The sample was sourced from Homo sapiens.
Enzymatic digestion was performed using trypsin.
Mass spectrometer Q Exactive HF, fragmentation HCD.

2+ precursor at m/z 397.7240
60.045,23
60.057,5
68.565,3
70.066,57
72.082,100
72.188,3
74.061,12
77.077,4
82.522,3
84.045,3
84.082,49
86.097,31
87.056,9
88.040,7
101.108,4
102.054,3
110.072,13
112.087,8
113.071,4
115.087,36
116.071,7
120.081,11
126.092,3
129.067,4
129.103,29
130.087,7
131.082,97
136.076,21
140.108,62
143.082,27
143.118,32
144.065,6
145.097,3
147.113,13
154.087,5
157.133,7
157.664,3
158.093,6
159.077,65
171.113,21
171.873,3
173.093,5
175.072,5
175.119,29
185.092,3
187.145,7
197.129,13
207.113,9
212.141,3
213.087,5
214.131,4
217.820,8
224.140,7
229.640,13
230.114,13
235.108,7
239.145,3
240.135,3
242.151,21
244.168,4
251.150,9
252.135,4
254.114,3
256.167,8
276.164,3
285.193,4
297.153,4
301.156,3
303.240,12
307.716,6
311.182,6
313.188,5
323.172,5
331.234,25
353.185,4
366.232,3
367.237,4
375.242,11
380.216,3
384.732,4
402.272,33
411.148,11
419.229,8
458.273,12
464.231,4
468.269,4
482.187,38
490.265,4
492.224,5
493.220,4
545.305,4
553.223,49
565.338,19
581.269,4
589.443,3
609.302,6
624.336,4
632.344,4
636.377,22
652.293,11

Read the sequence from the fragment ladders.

The precursor at m/z 397.7240, charge 2+, has a neutral mass of 793.433 Da.

y series read C-terminus first; origin at water plus a proton (19.018):
y1 147.113: +128.095 = K
y? 331.234: +184.121 = a gap that may be A + L/I (this step gives no order)
y? 402.272: +71.038 = A
y? 565.338: +163.066 = Y
y? 636.377: +71.039 = A
Going from the last y ion to the whole peptide (MH+): 158.06 = a gap that may be A + S, or G + T (this step gives no order)

b-ion ladder, read starting at the N-terminus, from a single proton (1.007):
b2 159.077: +158.070 = a gap that may be A + S, or G + T (this step gives no order)
b3 230.114: +71.037 = A

Result: <158.070>AYA<184.121>K, incomplete where a mass is shown.

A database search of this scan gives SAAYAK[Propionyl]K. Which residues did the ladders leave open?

The gap of 158.070 is SA, calculated 158.069.
The gap of 184.121 is K[Propionyl], calculated 184.121.
The whole peptide comes to 793.433 Da, against 793.433 measured.

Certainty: 90%
Assigned peaks: [(60.045, "a(1)"), (84.082, "Imm-K-17"), (101.108, "Imm-K"), (129.103, "y(1)-18"), (130.087, "y(1)-17"), (131.082, "a(2)"), (136.076, "Imm-Y"), (147.113, "y(1)"), (159.077, "b(2)"), (230.114, "b(3)"), (331.234, "y(2)"), (402.272, "y(3)"), (419.229, "int. YAK[Propionyl]"), (490.265, "int. AYAK[Propionyl]"), (565.338, "y(4)"), (636.377, "y(5)")]